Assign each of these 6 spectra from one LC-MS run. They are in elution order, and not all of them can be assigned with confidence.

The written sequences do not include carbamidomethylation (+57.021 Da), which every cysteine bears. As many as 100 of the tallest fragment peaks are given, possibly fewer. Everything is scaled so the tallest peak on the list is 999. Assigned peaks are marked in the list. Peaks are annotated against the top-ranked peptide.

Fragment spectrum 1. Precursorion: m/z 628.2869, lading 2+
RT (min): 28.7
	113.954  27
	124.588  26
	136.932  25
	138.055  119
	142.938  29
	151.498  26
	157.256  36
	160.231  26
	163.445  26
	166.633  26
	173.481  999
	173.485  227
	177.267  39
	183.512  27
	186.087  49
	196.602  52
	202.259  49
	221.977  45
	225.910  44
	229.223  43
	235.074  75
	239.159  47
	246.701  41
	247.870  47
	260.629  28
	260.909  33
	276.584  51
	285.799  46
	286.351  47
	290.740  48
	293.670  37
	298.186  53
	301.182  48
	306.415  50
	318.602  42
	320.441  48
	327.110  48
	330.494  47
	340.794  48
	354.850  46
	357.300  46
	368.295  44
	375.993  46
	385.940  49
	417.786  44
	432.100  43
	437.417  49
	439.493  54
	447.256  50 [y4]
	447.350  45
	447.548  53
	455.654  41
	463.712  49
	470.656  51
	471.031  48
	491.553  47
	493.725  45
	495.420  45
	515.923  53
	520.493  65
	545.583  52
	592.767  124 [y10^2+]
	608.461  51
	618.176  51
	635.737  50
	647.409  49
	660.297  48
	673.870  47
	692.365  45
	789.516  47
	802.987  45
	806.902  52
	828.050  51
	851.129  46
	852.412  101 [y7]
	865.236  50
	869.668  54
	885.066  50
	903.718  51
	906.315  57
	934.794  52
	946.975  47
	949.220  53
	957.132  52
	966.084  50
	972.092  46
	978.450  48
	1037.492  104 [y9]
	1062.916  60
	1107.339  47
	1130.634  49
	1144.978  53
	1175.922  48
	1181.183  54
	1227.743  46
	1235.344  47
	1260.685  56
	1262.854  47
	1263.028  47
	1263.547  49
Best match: AM(ox)GQEM(diox)INSVK
Est. probability: 35%
Neutral mass: 1254.559 Da

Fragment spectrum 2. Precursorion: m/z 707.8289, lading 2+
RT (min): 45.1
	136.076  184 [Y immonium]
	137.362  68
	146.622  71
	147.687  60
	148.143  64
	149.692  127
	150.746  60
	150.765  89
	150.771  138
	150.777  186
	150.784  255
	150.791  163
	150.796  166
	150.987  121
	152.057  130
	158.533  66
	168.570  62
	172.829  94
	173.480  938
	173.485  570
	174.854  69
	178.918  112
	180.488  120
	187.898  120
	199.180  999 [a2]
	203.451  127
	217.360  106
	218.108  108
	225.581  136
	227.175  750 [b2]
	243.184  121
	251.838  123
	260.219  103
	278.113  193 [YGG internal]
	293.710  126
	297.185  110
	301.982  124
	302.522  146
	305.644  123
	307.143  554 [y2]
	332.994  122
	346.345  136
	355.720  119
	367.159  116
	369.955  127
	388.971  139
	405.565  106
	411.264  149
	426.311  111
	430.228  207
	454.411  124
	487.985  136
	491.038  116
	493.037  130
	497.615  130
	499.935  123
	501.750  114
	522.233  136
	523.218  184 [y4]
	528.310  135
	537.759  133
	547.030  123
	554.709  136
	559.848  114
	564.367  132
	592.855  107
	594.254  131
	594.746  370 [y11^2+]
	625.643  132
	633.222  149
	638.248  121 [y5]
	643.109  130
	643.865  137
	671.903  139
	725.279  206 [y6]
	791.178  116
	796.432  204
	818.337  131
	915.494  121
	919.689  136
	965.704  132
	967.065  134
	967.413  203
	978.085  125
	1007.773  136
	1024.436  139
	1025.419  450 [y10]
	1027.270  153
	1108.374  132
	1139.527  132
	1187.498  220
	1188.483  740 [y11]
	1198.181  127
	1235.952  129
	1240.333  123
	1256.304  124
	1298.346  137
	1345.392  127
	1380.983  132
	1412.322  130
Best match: IIYGGSVSDTN(deam)CK
Est. probability: 98%
Mass error: -1.0 ppm
Protein: Chloroplast triosephosphate isomerase (TIM, Q5S7Y5)
Neutral mass: 1413.643 Da
Order not shown by the fragments: G4-V7, T10-N11, C12-K13

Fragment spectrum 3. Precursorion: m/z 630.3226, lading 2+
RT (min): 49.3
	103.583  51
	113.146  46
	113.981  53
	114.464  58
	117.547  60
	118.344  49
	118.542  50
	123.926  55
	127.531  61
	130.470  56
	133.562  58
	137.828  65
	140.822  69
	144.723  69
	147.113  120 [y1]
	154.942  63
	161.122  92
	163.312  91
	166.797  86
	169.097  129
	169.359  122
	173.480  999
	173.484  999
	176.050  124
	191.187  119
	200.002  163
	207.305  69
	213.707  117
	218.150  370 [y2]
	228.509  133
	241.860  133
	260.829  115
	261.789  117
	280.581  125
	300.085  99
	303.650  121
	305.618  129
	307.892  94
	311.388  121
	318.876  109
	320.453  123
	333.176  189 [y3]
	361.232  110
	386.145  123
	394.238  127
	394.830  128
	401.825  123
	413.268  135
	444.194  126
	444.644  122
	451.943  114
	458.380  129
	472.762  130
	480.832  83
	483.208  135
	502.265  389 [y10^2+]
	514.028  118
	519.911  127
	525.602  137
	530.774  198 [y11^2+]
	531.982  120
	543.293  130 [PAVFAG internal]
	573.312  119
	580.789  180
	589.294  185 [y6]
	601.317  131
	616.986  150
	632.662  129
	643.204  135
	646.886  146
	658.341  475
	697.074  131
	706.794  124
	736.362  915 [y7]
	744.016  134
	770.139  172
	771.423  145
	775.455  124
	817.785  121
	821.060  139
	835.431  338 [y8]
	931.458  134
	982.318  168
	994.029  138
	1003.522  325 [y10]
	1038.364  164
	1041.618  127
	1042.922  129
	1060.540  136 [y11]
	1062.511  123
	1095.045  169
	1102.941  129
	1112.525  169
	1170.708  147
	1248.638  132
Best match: AGAGPAVFAGQN(deam)AK
Est. probability: 98%
Mass error: +0.0 ppm
Protein: Plastid lipid-associated protein/fibrillin conserved domain-containing protein (CHLRE_07g325736v5, A0A2K3DJF7)
Neutral mass: 1258.631 Da
Order not shown by the fragments: A1-A3, P5-A6, A9-Q11

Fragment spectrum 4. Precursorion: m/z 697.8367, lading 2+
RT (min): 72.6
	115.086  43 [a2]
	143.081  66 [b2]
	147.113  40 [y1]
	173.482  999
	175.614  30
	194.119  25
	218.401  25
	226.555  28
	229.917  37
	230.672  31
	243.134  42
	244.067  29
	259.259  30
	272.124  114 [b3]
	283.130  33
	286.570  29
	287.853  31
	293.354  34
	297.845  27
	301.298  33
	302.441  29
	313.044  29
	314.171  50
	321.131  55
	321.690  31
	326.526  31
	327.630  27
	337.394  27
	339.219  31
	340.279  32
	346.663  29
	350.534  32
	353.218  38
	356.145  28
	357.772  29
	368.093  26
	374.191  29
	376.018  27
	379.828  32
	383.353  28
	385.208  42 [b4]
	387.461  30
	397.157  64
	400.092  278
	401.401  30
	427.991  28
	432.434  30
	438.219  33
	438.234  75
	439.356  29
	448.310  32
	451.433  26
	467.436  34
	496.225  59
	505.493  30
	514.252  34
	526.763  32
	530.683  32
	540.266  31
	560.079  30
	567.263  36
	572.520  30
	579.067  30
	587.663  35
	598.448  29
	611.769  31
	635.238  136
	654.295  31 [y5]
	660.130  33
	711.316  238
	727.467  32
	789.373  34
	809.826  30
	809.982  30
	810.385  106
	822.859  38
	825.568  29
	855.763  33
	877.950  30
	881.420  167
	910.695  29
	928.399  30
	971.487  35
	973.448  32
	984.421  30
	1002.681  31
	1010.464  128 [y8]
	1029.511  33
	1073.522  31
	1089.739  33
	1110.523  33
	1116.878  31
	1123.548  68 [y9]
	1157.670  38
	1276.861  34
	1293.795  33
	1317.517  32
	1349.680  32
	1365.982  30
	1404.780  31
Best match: AAELVEQTMM(ox)QK
Est. probability: 35%
Competing matches: AAELVEQTM(ox)MQK - 30%; AAELEVQTMM(ox)QK - 10%
Neutral mass: 1393.659 Da

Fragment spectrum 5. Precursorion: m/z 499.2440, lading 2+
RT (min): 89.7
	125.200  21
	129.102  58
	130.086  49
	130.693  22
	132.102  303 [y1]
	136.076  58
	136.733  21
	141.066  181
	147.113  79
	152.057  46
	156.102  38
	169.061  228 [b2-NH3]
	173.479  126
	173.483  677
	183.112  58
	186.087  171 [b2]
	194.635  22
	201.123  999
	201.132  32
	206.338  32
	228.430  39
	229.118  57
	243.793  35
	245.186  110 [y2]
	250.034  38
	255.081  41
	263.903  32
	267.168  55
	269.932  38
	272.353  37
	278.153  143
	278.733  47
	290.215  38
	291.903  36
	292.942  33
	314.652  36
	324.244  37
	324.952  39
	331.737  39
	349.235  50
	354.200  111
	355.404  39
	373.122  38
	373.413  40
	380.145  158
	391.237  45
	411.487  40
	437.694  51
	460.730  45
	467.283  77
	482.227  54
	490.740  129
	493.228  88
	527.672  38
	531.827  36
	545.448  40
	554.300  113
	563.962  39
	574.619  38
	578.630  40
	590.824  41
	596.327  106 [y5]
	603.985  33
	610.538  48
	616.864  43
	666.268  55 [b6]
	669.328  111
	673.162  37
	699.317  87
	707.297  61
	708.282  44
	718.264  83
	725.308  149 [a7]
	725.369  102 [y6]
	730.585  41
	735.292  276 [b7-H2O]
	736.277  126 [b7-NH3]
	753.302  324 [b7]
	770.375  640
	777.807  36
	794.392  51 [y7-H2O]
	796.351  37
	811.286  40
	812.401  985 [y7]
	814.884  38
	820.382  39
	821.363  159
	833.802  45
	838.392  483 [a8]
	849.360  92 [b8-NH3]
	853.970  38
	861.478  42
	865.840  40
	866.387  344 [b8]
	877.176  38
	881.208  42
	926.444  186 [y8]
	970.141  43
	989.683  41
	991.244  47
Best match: ANSEELSLI with a sodium ion in place of a proton (+21.982 Da); the site is not settled
Est. probability: 90%
Protein: Soluble inorganic pyrophosphatase 1, chloroplastic (ppa1, Q93Y52)
Neutral mass: 996.473 Da

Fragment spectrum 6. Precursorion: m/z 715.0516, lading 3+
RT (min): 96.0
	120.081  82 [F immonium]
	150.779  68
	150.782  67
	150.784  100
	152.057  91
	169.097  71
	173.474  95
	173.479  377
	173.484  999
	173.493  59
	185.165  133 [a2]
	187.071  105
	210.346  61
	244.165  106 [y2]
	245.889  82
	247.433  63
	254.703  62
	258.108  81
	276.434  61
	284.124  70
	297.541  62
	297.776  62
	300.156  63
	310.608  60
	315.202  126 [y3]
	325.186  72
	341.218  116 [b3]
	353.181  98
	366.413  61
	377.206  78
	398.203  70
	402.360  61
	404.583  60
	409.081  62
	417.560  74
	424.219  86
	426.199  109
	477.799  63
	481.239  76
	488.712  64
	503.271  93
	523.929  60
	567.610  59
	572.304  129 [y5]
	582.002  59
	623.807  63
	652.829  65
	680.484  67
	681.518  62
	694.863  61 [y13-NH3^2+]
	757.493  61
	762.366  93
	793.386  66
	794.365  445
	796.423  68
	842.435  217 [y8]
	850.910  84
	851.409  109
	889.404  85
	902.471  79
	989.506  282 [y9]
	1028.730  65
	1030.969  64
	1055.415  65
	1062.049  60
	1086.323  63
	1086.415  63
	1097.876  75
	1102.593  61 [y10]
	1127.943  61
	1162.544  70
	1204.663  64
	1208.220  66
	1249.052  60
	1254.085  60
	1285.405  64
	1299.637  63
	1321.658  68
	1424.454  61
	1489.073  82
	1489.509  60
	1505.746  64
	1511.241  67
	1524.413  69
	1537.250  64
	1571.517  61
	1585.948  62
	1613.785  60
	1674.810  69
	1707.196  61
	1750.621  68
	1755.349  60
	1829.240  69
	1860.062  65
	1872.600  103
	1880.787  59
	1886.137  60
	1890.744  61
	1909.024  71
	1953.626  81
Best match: LVQPASAATTTLFGNVEQAPK
Est. probability: 90%
Mass error: +0.4 ppm
Protein: Aspartate aminotransferase (CHLRE_06g257950v5, A0A2K3DMH6)
Neutral mass: 2142.133 Da
Order not shown by the fragments: L1-Q3, P4-T11, G14-V16, E17-Q18, P20-K21

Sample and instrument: Sample species: Chlamydomonas reinhardtii. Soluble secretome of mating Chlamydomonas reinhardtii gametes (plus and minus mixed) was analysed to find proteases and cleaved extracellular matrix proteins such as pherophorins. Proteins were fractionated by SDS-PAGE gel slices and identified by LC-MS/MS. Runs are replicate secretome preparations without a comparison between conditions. Sample details: material: soluble secretome of mating gametes; extract: SDS-PAGE gel slice, tryptic digest. The proteins were cleaved with trypsin. Acquisition details: instrument Orbitrap Fusion, fragmentation HCD.